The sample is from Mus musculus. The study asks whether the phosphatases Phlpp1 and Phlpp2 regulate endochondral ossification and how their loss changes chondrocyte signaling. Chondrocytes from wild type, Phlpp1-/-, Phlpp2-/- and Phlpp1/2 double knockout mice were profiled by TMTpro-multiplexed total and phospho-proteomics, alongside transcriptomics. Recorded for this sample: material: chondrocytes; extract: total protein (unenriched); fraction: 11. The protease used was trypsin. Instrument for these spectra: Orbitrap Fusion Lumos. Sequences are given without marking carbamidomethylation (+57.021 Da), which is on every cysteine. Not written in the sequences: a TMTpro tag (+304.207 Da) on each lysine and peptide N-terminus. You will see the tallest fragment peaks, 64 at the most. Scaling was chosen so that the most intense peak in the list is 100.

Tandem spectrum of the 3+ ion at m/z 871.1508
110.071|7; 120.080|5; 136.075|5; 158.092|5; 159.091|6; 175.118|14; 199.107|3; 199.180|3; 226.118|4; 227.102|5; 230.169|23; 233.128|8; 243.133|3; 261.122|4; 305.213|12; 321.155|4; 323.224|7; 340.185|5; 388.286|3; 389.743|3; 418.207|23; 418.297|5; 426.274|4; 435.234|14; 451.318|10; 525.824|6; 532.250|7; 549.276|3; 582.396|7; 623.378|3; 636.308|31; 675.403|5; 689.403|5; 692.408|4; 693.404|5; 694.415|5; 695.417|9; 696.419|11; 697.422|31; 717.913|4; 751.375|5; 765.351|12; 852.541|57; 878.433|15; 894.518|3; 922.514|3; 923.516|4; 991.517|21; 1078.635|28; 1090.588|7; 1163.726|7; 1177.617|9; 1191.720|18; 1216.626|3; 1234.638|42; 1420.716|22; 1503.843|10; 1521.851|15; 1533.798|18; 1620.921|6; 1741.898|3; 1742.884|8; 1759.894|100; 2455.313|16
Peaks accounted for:
mz,ion
136.08,immonium Y
158.09,y1-NH3
159.09,immonium W
175.12,y1
199.11,internal PE-CO
227.10,internal PE
233.13,internal PY-CO
243.13,internal EL
261.12,internal PY
305.21,tag ion
321.16,y2-NH3
340.19,internal PEL
418.21,y3-NH3
435.23,y3
532.25,y4-NH3
549.28,y4
636.31,y5
689.40,b6^2
717.91,b7^2
765.35,y6
852.54,b2
878.43,y7
991.52,y8
1078.64,b4
1090.59,y9
1163.73,a5
1177.62,y10
1191.72,b5
1216.63,y11-H2O
1234.64,y11
1420.72,y12
1503.84,b8-H2O
1521.85,b8
1533.80,y13
1620.92,b9
1741.90,y15-H2O
1742.88,y15-NH3
1759.89,y15
Putative peptide: KDPELWGSVLLESNPYR (high)
Share of listed intensity explained: 75%
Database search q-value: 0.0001
Neutral mass: 2610.431 Da
Residues the ladder does not order: K1-D2, P3-E4, P15-Y16